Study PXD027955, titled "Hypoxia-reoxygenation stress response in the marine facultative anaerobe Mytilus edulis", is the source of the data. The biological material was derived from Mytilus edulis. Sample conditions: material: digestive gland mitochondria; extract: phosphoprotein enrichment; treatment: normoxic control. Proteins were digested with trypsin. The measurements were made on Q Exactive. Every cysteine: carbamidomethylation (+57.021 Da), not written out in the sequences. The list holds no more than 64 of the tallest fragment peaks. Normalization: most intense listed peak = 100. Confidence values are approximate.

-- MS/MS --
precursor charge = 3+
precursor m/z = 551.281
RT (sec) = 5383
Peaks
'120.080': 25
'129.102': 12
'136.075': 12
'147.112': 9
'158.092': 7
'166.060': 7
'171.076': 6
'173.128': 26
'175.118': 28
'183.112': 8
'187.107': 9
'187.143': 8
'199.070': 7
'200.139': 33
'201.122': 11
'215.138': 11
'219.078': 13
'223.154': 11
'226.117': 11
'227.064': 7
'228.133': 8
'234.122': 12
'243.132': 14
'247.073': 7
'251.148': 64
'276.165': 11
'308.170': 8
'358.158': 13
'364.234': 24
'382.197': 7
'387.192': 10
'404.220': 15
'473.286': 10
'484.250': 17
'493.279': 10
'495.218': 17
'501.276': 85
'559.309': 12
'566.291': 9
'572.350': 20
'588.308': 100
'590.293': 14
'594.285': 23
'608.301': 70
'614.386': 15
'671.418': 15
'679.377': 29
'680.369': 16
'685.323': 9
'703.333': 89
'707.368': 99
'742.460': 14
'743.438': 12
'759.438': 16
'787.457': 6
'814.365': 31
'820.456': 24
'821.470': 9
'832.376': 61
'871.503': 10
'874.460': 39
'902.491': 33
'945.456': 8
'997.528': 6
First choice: LHLEDVLEDSPQTR
Reliability: high, 99%
Modified residues: none
Formula: C70H114N20O26
Calculated monoisotopic mass: 1650.8213 Da
Matched intensity: 63%
Bonds covered: 12 of 13
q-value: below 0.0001
Species: Mytilus edulis
Order not shown by the fragments: L1-H2
Labelled peaks: 588.31 (y5); 707.37 (b6); 703.33 (y6); 501.28 (y4); 608.30 (b5); 251.15 (b2); 832.38 (y7); 814.37 (y7-18); 679.38 (a6); 175.12 (y1); 820.46 (b7); 364.23 (b3); 495.22 (int. HLED); 484.25 (y4-17); 404.22 (y3); 243.13 (int. LE); 590.29 (b5-18); 358.16 (int. LED); 215.14 (int. LE-28); 276.17 (y2); 226.12 (int. PQ); 223.15 (a2); 493.28 (b4); 685.32 (y6-18); 945.46 (y8); 158.09 (y1-17)